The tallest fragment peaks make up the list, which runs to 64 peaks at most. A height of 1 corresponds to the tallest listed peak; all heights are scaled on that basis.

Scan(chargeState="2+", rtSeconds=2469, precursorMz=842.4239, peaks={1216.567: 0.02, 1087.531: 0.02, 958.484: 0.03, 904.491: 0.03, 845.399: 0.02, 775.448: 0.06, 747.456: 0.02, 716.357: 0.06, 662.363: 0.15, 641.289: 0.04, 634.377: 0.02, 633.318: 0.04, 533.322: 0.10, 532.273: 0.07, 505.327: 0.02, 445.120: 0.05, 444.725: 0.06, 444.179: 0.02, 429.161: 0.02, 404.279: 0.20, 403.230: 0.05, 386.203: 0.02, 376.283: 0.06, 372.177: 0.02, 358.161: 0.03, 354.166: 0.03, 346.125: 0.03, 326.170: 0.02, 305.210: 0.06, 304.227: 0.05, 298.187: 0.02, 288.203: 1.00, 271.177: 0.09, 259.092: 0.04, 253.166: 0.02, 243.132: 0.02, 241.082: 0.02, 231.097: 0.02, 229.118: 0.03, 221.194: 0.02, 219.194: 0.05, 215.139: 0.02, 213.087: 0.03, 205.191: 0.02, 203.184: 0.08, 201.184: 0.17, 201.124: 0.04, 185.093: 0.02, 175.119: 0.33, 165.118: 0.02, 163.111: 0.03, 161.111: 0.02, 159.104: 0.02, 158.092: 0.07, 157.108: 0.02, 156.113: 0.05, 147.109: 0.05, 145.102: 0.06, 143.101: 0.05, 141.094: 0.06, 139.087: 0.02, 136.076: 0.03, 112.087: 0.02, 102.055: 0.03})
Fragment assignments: y1 175.12, y2 288.20, y3 403.23, y4 532.27, y5 633.32, b1 404.28, b2 533.32, b3 662.36, b4 775.45, b5 904.49, y1-H2O 157.11, y1-NH3 158.09, y2-NH3 271.18, y3-NH3 386.20, y6-CH4SO 716.36, y7-CH4SO 845.40, y8-CH4SO 958.48, y9-CH4SO 1087.53, y10-CH4SO 1216.57, a1 376.28, a2 505.33, a3 634.38, a4 747.46, int(DI-CO) 201.12, int(TE-H2O) 213.09, int(EL-CO) 215.14, int(DI) 229.12, int(TE) 231.10, int(EE-H2O) 241.08, int(EL) 243.13, int(EE) 259.09, int(TED) 346.13, int(EEL-H2O) 354.17, int(EDI) 358.16, int(EEL) 372.18, immonium E 102.06, immonium R-NH3 112.09, intact tag 305.21
Peptide: [+304.2054]-VEELEM[+15.9949]TEDIR
ID confidence: 99%
Modifications: an iTRAQ 8-plex tag on the N-terminus and oxidation on M6; Calculated monoisotopic mass: 1682.8340 Da; Error: -0.4 ppm; Explained intensity: 73%; Bond coverage: 10 of 10; Protein: Golgi apparatus protein 1 (Glg1, Q62638); Position in protein: 799-809; Observed mass: 1682.833 Da; Stretches of unproven order: none

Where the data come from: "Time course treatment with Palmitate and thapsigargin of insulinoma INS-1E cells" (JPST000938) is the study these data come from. Sample: Rattus rattus. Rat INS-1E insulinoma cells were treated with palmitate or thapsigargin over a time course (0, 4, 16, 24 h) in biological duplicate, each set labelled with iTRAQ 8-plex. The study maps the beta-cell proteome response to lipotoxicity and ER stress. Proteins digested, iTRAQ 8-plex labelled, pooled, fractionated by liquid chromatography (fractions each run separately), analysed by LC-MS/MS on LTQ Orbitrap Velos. The sample: material: INS-1E insulinoma cells; strain: INS-1E. The digestion used trypsin. Run on LTQ Orbitrap Velos, fragmented with HCD.